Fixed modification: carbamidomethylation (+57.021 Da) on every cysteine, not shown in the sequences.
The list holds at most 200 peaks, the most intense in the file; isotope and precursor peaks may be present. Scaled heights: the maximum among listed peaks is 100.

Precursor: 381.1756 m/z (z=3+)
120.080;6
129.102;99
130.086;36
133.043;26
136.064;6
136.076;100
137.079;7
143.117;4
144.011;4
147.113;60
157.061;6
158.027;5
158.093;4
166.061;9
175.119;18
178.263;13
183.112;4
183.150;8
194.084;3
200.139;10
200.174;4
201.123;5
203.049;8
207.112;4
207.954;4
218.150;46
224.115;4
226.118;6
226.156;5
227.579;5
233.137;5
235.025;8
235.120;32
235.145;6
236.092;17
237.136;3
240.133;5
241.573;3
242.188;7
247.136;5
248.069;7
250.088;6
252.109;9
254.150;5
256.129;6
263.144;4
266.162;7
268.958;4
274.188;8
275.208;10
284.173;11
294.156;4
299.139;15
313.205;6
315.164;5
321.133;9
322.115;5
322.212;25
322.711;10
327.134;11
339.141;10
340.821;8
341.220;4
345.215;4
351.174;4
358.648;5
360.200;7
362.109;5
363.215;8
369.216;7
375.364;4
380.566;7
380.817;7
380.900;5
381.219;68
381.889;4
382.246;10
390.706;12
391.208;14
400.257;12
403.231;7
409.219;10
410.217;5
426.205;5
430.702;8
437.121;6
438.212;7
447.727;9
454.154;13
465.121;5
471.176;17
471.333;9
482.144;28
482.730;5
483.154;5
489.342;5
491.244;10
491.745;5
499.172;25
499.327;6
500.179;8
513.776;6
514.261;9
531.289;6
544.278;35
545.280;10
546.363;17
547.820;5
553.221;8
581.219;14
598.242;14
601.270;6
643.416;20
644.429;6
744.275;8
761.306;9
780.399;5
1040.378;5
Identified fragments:
- y_1 +K, 147.113
- y_2 +A, 218.150
- y_4 +YY, 544.278
- y_6 +HV, 780.399
- y_6^2, 390.706
- y_7^2 +N, 447.727
- y_8^2 +S, 491.244
- b_2 +CS, 248.069
- b_3 +N, 362.109
- b_4 +H, 499.172
- b_4^2, 250.088
- b_5 +V, 598.242
- b_6 +Y, 761.306
- y_1-H2O, 129.102
- y_1-NH3, 130.086
- y_2-H2O, 200.139
- y_2-NH3, 201.123
- y_8-NH3^2, 482.730
- b_4-NH3, 482.144
- b_4-NH3^2, 241.573
- b_5-NH3, 581.219
- b_6-NH3, 744.275
- a_1, 133.043
- a_4, 471.176
- internal-SNH-H2O, 321.133
- internal-SNH, 339.141
- internal-VYY, 426.205
- internal-SNHV, 438.212
- immonium Y, 136.076
- immonium Y isotope, 137.079
- y_8^2 isotope, 491.745
- b_4 isotope, 500.179
- y_4 isotope, 545.280
Leading candidate: CSNHVYYAK, probability 99%
PTMs: only the fixed ones
Formula: C50H72N14O15S
Calculated monoisotopic mass: 1140.5022 Da
Error: +2.4 ppm
Share of listed intensity explained: 48%
Protein match: Acrosin-binding protein (Acrbp, Q3V140)
Location: 110-118
Species: Mus musculus

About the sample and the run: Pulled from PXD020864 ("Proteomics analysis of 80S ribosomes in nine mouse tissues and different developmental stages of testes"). This one is from Mus musculus. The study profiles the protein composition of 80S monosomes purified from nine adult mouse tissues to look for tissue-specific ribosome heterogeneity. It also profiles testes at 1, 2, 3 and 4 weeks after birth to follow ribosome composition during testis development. Conditions of this sample: material: testis; time: adult; extract: 80S ribosome (monosome) proteins. Proteins were cut into peptides with trypsin. The instrument was Orbitrap Fusion Lumos, and the fragmentation method was HCD.